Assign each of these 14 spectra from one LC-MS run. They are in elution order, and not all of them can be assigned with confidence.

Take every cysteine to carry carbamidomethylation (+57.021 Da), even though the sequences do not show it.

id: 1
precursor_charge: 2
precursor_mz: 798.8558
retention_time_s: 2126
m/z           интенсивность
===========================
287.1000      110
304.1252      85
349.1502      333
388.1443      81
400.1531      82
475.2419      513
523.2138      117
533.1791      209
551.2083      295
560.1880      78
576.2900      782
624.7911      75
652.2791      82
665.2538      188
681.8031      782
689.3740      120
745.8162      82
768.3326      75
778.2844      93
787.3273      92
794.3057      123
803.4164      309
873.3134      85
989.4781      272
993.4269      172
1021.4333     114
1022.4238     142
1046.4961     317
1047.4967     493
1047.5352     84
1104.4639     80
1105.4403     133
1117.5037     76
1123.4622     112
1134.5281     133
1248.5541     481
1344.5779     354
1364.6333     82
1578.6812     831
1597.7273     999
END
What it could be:
1. AYNN[Deamidated]SGGENITWNR: very low
Assignments:
b3 349.1502
y3 475.2419
a5 523.2138
b5 551.2083
y4 576.2900
y11++ 624.7911
b7 665.2538
y12++ 681.8031
y5 689.3740
b8 794.3057
y6 803.4164
y8 989.4781
a10 993.4269
b10 1021.4333
y9 1046.4961
b11-H2O 1104.4639
b11-NH3 1105.4403
y11 1248.5541
y12-H2O 1344.5779

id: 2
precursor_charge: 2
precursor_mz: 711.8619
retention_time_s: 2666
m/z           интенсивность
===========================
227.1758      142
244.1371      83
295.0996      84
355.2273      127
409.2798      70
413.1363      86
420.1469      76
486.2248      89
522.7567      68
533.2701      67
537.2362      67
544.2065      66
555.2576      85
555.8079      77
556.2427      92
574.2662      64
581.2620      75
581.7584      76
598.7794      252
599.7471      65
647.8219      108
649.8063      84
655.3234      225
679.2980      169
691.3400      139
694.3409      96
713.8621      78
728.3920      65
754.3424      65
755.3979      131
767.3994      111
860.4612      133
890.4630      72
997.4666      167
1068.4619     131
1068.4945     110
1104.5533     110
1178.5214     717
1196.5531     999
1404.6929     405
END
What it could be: no peptide assigned

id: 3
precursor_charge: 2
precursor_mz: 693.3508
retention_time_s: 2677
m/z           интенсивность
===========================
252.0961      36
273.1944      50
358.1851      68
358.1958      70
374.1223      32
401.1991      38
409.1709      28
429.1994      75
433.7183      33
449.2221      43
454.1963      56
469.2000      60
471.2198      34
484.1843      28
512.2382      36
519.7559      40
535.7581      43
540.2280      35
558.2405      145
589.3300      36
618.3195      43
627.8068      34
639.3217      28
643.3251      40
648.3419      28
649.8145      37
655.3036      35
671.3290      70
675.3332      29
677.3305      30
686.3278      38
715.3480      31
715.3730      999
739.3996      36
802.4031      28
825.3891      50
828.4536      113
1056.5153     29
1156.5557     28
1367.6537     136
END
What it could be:
1. EIDQ[Deamidated]ALPGASVER: moderate
Assignments:
y7++ 358.1851
internal IDQ[Deamidated]A 429.1994
b4-H2O 469.2000
b5-H2O 540.2280
b5 558.2405
y6 618.3195
a6 643.3251
b6 671.3290
y7 715.3730
b8 825.3891
y8 828.4536

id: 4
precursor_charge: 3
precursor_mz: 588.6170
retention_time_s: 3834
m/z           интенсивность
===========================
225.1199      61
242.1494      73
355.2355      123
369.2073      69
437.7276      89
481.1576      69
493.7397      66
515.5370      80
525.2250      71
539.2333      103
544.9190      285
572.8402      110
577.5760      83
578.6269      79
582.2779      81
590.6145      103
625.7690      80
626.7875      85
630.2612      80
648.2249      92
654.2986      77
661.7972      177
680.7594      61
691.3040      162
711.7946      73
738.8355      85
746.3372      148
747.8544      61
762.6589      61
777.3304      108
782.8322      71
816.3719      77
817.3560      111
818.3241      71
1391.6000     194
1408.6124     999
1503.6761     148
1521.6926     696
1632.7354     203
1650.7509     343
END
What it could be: no reliable match

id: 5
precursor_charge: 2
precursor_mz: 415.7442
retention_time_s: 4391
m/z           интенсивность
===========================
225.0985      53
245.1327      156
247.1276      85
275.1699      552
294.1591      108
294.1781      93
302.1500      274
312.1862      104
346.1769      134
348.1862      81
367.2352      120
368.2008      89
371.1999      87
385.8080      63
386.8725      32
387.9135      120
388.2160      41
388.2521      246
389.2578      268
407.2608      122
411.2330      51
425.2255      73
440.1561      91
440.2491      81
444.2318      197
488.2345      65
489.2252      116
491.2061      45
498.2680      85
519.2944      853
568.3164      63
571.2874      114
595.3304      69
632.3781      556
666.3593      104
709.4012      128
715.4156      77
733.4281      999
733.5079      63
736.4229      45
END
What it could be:
1. PTLMIGAK: very high
Modifications: none
Assignments:
internal LM 245.1327
y3 275.1699
b3-H2O 294.1781
internal MIG 302.1500
b3 312.1862
internal TLM 346.1769
y4 388.2521
b4-H2O 425.2255
y5 519.2944
b6-H2O 595.3304
y6 632.3781
b7-H2O 666.3593
y7-H2O 715.4156
y7 733.4281

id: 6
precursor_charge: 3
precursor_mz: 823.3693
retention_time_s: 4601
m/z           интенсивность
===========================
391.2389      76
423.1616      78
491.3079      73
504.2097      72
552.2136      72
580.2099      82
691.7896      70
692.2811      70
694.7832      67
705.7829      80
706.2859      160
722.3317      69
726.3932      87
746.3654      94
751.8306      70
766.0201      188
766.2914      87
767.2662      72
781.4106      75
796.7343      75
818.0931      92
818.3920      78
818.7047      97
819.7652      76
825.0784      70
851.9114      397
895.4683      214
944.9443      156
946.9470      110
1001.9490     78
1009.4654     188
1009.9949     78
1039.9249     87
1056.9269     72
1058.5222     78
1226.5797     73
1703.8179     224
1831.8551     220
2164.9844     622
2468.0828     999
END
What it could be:
1. N[Deamidated]GMFEGEPERDFYGNFSVPFK: high
Modifications: deamidation on N1
Assignments:
y3 391.2389
a5 552.2136
b5 580.2099
b12++ 705.7829
y18+++ 722.3317
y19+++ 766.0201
y14++ 851.9114
y8 895.4683
y16++ 944.9443
y17++ 1009.4654
y9 1058.5222
y15 1831.8551
y18 2164.9844
prec 2468.0828

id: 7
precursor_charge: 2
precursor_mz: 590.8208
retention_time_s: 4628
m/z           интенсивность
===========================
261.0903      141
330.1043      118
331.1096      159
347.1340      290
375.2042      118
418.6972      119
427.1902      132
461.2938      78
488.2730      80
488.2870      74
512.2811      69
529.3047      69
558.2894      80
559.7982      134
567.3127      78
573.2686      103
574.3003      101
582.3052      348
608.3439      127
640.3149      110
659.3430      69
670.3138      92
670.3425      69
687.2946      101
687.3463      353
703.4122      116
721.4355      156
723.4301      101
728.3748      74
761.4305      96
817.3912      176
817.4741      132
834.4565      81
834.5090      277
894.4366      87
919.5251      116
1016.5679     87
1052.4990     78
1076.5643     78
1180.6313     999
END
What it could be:
1. NYS[Dehydrated]LLNFLSK: low
Assignments:
b2-NH3 261.0903
b3-NH3 330.1043
b3 347.1340
internal LNF 375.2042
internal LLNF 488.2870
prec-NH3++ 582.3052
y5 608.3439
b6-NH3 670.3138
b6 687.3463
y6-H2O 703.4122
y6 721.4355
b7-NH3 817.3912
y7-NH3 817.4741
y7 834.5090
prec 1180.6313

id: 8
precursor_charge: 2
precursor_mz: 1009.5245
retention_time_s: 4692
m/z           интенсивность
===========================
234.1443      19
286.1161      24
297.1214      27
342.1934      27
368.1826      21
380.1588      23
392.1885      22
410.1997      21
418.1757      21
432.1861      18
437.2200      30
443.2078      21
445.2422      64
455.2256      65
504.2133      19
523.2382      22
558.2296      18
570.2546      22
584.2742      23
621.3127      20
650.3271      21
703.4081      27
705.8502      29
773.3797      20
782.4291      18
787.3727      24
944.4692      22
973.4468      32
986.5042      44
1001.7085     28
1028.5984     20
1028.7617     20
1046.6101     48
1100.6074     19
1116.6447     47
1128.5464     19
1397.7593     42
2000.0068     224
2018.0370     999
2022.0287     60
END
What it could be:
1. GGSASIFANN[Ammonia-loss]APGGIINFISK: very low
2. GGSASIFAN[Ammonia-loss]NAPGGIINFISK: very low
Too few site-determining ions to place the modification firmly.
Assignments, assuming the first:
y2 234.1443
b6-H2O 455.2256
y6-H2O 703.4081
b9-H2O 787.3727
b11 973.4468
y11 1116.6447
prec 2018.0370

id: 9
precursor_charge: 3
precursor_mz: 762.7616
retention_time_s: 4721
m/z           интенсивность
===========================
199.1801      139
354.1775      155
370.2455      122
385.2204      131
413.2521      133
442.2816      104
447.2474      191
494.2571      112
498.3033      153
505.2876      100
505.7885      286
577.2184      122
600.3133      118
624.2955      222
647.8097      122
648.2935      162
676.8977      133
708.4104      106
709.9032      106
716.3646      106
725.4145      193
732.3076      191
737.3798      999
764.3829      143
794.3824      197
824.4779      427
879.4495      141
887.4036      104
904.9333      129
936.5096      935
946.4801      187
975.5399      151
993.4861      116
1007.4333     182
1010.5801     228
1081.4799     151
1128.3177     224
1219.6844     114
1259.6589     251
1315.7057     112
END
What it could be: unidentified

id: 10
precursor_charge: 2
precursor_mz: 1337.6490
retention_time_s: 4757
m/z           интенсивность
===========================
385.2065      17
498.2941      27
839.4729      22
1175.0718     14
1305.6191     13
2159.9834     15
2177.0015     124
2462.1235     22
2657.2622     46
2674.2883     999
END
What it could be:
1. VIDGIPMLNSGSGQPNDTFGSLAGGNR: low
Assignments:
b4 385.2065
b5 498.2941
b8 839.4729
y13 1305.6191
y22-NH3 2159.9834
y22 2177.0015
y25 2462.1235
prec 2674.2883

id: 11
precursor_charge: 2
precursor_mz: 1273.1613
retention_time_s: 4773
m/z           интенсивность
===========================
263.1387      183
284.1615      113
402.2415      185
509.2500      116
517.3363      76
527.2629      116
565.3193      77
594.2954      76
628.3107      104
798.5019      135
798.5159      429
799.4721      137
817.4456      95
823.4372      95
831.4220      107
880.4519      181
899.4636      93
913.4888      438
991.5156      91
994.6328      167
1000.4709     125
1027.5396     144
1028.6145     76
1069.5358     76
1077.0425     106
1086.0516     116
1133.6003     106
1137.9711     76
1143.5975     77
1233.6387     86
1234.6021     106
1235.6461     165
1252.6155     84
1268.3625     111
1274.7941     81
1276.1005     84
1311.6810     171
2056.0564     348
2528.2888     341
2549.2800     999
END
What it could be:
1. YVINTSTNNIIGNINPDWIGGIR selected as M+1: very low
2. YVINTSTN[Deamidated]NIIGNINPDWIGGIR: very low
3. YVINTSTNN[Deamidated]IIGNINPDWIGGIR: very low
Assignments, assuming the first:
b2 263.1387
y4 402.2415
y15-H2O++ 817.4456
y8 913.4888
y9 1027.5396
b11 1233.6387
y12 1311.6810

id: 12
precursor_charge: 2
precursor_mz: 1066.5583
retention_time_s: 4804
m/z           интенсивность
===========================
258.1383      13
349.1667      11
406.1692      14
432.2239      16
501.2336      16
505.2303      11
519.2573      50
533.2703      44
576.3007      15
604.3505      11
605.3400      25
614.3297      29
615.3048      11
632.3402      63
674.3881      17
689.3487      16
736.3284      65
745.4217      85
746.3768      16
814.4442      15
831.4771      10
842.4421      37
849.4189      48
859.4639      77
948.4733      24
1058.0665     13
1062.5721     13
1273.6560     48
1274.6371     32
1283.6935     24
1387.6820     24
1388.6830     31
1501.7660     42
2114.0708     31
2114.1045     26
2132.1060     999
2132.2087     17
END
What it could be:
1. ISGFQVLNPDLVICNLDSK: very high
Modifications: only the fixed ones
Assignments:
y3 349.1667
internal GFQV 432.2239
b5 533.2703
y5 576.3007
b6-H2O 614.3297
b6-NH3 615.3048
b6 632.3402
y6 736.3284
b7 745.4217
b8-NH3 842.4421
y7 849.4189
b8 859.4639
y8 948.4733
y11 1273.6560
b12 1283.6935
y12 1387.6820
y12 iso1 1388.6830
prec 2132.1060

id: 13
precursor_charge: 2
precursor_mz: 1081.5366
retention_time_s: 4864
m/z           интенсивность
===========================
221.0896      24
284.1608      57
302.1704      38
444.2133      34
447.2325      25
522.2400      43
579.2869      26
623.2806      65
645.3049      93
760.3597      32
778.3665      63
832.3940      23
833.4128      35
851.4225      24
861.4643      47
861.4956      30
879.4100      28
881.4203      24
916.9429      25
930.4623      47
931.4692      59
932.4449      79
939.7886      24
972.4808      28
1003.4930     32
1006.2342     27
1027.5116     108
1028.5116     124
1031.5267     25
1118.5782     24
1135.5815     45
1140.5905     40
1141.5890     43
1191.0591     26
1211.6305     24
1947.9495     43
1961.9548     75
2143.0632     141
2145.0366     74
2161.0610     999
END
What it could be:
1. SLTYGQGATAALPVWGYFMK selected as M+1: low
2. SLTYGQ[Deamidated]GATAALPVWGYFMK: very low
Either deamidation, or the instrument picked a heavier isotope.
Assignments, assuming the first:
b3-H2O 284.1608
b3 302.1704
b4-H2O 447.2325
y5 645.3049
b8-H2O 760.3597
b8 778.3665
a9 851.4225
b9 879.4100
y7 930.4623
y7 iso1 931.4692
b10-H2O 932.4449
y18-NH3++ 972.4808
b11-H2O 1003.4930
y8 1027.5116
y19-H2O++ 1028.5116
y9 1140.5905
y9 iso1 1141.5890
y10 1211.6305

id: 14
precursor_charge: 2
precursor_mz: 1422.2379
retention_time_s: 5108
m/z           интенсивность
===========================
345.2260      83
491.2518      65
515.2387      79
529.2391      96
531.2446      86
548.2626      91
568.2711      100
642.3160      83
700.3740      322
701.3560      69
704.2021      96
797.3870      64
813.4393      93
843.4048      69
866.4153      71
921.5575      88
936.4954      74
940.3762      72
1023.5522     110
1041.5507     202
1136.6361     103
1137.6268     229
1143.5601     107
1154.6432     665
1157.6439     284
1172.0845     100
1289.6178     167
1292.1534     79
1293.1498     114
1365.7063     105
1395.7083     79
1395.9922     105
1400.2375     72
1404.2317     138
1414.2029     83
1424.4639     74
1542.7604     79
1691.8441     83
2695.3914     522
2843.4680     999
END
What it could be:
1. FDLIPNLVEVVKQYTN[Deamidated]YEQSTLTK: very low
2. FDLIPNLVEVVKQ[Deamidated]YTNYEQSTLTK: very low
3. FDLIPNLVEVVKQYTNYEQ[Deamidated]STLTK: very low
Assignments, assuming the first:
b6 700.3740
b7 813.4393
b9-H2O 1023.5522
b9 1041.5507
prec 2843.4680

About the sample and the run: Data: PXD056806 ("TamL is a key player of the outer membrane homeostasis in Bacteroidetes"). The sample is from Flavobacterium johnsoniae. Sample details: medium: CYE medium. For digestion, trypsin was used. Measured on timsTOF Pro.